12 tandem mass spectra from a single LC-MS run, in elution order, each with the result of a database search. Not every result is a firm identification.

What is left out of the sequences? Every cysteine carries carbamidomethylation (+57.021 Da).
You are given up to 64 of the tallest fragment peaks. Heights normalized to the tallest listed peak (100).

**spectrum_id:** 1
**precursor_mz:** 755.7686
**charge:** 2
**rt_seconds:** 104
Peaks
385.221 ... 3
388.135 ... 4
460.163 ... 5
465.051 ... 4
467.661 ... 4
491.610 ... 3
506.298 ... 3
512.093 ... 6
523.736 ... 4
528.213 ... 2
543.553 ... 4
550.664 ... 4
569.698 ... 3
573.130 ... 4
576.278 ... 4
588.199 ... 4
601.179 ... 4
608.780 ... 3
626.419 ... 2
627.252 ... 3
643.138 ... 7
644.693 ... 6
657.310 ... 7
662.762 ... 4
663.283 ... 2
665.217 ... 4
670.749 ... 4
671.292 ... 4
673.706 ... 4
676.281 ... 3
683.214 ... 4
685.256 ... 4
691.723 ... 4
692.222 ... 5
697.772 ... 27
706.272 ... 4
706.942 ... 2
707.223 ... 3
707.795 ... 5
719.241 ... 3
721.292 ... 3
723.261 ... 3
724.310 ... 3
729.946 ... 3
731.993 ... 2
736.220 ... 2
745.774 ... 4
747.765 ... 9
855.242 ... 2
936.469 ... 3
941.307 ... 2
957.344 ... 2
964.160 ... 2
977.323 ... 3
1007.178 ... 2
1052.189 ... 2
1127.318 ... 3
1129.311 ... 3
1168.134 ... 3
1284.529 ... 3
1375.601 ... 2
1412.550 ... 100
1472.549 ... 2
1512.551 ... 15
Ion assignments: -
Plausible peptides: no peptide assigned

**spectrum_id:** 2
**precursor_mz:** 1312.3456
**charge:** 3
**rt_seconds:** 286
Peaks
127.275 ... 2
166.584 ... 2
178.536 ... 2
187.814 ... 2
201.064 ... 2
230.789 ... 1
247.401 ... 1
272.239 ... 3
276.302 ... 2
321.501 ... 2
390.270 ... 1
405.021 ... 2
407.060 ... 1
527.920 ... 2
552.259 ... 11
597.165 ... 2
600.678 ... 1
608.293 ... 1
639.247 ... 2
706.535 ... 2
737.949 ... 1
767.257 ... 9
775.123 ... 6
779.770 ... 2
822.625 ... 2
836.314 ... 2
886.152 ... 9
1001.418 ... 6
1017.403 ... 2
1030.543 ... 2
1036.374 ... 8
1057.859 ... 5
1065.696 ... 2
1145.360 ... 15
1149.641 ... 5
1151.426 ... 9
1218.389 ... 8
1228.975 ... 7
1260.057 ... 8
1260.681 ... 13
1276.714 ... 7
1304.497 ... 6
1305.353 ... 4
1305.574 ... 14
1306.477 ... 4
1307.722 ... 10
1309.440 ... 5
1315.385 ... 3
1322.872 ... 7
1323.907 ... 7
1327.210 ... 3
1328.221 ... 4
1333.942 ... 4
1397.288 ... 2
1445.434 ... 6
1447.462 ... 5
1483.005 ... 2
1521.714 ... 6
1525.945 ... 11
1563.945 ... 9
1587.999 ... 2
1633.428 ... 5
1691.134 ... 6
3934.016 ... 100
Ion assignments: -
Plausible peptides: unassigned

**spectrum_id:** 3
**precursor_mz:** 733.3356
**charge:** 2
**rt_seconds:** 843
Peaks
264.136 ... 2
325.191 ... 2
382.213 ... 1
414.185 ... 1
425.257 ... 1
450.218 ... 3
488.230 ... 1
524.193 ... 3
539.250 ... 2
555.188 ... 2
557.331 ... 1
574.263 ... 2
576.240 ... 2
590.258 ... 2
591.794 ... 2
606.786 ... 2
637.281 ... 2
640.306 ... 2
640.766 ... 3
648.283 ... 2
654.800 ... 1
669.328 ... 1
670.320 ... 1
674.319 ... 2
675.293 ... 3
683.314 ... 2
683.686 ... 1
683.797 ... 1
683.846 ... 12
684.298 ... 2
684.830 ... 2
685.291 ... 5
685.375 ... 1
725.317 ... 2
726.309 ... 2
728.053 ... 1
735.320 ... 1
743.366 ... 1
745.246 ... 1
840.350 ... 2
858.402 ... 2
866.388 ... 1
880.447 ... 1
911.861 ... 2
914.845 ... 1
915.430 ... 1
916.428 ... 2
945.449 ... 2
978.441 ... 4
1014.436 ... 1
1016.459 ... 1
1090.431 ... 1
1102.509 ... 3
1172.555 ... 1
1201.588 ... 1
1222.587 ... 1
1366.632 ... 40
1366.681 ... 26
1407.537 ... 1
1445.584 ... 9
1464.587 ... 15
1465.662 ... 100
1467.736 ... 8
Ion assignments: -
Plausible peptides: unknown

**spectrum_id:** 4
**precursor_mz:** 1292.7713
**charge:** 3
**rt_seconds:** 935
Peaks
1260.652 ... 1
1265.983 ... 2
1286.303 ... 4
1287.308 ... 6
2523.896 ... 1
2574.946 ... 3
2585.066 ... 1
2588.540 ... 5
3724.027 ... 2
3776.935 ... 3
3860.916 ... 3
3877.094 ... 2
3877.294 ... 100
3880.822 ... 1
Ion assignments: b25 at 2588.54
Plausible peptides:
- LLSTVLTTSYSVIFIVGLVGNIIALYVFLGIHRKR [0.55]

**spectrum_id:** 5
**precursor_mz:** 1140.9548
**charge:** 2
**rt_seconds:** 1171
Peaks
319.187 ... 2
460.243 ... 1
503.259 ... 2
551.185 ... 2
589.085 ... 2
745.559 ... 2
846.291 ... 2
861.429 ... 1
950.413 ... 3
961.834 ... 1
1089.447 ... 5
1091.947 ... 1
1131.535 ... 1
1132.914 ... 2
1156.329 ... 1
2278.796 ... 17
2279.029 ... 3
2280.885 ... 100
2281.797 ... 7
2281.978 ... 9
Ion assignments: -
Plausible peptides: no confident match

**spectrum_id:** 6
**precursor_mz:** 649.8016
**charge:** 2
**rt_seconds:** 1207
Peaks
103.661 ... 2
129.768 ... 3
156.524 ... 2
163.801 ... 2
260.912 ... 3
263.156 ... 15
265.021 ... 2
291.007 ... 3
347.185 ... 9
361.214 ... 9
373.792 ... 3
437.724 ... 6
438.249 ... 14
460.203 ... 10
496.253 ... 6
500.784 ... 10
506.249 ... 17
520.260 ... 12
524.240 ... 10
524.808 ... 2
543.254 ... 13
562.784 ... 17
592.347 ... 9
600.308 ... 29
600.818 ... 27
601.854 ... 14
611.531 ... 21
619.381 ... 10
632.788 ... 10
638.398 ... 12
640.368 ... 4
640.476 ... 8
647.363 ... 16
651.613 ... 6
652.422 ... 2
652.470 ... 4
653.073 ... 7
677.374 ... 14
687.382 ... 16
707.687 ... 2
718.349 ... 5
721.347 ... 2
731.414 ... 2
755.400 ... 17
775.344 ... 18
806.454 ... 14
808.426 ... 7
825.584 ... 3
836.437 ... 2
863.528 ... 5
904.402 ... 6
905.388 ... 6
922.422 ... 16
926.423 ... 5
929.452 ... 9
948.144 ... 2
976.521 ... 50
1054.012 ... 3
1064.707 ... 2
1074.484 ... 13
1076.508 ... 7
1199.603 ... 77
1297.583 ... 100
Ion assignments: -
Plausible peptides: no confident match

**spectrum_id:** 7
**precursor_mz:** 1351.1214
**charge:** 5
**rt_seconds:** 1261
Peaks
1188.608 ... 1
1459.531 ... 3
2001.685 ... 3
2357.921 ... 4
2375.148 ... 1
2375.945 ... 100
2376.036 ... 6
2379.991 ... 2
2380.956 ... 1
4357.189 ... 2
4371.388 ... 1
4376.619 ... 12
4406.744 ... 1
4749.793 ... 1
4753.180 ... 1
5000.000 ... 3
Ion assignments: -
Plausible peptides: no reliable match

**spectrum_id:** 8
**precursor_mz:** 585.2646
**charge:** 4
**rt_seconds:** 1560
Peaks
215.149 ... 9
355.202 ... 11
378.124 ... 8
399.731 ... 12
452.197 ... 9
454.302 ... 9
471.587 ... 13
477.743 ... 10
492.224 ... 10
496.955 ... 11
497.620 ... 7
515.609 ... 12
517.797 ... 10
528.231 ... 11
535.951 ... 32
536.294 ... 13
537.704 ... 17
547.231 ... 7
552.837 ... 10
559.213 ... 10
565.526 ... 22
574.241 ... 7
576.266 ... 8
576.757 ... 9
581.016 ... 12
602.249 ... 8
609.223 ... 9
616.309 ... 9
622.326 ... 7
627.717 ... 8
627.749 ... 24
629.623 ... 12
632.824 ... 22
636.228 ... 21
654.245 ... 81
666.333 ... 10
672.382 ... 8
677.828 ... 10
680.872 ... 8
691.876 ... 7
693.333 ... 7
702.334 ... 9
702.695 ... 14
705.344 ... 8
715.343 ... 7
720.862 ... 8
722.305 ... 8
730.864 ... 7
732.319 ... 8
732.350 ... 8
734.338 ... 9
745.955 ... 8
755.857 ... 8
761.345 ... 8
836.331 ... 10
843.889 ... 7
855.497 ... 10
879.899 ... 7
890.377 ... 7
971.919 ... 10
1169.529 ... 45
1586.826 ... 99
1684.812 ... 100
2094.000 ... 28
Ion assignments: y11 2+ at 632.82, y14 at 1684.81, y16 3+ at 629.62, y19 3+ at 734.34, b4 at 452.20, b6 at 654.25, b9 2+ at 537.70, y7-H3PO4 2+ at 399.73, y8-H3PO4 at 855.50, y14-H3PO4 at 1586.83, b6-H2O at 636.23, b8-NH3 at 890.38, b11-H2O 2+ at 627.75, b19-H3PO4 at 2094.00, precursor-NH3 4+ at 581.02, precursor 2+ at 1169.53
Plausible peptides:
- HAQDSDPRS(ph)PTLGIART(ph)PMK [0.35]
- HAQDSDPRS(ph)PT(ph)LGIARTPMK [0.25]

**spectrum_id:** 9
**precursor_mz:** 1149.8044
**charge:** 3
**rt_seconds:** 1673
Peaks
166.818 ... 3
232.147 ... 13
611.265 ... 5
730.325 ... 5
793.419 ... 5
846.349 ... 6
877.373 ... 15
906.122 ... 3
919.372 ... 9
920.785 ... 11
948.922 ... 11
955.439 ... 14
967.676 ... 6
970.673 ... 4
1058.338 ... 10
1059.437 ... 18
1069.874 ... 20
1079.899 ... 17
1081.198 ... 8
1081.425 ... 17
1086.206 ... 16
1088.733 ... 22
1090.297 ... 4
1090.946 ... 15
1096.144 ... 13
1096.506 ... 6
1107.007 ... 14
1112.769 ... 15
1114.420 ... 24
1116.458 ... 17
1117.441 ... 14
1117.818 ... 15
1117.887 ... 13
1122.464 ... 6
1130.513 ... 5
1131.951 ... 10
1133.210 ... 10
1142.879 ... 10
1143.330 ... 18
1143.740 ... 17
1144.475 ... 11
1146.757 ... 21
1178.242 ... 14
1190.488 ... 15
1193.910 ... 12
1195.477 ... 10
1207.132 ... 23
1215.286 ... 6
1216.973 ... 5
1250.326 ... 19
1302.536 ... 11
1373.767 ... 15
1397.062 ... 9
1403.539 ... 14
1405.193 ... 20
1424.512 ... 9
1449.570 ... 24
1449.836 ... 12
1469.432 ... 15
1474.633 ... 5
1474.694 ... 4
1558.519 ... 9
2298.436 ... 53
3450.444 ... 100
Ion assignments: -
Plausible peptides: unknown

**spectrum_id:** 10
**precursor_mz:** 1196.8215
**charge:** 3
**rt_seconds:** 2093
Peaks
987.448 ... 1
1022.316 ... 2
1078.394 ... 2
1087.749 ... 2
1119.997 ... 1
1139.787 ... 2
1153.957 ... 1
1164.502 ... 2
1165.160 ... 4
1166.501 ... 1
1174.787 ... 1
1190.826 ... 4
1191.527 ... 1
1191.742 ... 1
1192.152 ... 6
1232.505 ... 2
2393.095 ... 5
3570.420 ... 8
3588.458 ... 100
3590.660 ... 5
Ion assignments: -
Plausible peptides: none found

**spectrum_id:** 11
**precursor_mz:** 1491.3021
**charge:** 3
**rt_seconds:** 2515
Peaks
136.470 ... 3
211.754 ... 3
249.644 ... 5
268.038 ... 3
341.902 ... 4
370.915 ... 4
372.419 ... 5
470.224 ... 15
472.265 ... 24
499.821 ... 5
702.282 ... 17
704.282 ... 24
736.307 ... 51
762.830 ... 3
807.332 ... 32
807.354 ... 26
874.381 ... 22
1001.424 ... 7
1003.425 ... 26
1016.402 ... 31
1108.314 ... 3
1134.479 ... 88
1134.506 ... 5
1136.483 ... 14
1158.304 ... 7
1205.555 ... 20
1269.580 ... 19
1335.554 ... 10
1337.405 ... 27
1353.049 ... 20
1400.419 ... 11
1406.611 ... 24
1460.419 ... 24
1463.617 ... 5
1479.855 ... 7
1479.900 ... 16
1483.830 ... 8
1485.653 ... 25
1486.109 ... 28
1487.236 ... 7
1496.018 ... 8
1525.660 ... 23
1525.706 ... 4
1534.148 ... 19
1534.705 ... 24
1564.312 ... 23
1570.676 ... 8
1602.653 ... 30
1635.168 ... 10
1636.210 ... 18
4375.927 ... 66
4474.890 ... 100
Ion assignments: -
Plausible peptides: unidentified

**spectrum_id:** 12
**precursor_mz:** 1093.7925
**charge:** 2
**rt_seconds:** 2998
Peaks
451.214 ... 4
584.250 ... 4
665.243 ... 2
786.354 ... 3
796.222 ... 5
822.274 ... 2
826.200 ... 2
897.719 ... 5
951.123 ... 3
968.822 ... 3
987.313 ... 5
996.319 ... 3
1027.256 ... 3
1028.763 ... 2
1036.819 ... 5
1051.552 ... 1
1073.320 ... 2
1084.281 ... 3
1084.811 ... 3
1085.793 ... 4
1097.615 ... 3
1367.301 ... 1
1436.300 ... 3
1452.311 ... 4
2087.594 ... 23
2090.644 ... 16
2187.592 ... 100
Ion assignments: -
Plausible peptides: no confident match

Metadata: The material is from Homo sapiens. The sample: strain: HEK293T; material: cell lysate; extract: TiO2 phosphopeptide enrichment; genotype: GFP only (control). The proteins were cleaved with trypsin.